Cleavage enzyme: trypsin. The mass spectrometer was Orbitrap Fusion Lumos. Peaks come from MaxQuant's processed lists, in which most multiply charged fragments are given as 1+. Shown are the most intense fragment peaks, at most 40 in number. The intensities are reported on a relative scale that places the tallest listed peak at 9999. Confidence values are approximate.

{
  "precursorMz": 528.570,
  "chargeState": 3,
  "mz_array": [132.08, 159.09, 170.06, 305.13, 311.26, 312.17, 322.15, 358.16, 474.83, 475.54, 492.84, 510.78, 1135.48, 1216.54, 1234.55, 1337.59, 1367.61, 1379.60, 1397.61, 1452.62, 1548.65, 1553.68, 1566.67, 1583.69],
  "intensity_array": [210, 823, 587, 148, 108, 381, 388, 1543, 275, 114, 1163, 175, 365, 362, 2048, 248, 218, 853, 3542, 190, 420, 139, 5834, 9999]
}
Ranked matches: unassigned
Measured neutral mass: 1582.688 Da